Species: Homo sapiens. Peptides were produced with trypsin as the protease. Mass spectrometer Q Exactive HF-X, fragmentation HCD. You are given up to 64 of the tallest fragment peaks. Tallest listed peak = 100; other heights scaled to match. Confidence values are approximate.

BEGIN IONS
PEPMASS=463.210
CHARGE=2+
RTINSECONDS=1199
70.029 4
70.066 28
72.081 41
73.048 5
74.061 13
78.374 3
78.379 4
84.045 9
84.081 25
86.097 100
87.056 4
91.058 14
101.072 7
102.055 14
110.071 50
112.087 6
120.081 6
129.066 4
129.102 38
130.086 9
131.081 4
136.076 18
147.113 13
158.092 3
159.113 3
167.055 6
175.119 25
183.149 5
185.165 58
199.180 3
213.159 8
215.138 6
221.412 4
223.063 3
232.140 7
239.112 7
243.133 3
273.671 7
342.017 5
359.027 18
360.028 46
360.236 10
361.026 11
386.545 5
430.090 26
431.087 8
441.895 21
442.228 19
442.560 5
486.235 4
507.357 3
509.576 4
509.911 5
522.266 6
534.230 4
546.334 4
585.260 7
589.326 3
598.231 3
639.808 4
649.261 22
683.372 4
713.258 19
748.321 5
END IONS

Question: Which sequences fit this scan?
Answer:
#1 LVDM[Oxidation]M[Oxidation]ER (0.95)

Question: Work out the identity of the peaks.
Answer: y1 175.119, y4 598.231, y5 713.258, b2 213.159, y1-NH3 158.092, y5-CH4SO 649.261, a2 185.165, V immonium 72.081, E-H2O immonium 84.045, L/I immonium 86.097, E immonium 102.055, R-NH3 immonium 112.087

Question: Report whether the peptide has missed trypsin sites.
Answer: No.

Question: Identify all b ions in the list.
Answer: b2.

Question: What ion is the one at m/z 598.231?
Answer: The signal at m/z 598.231 corresponds to y4, namely the last 4 residues (MMER), charge 1+.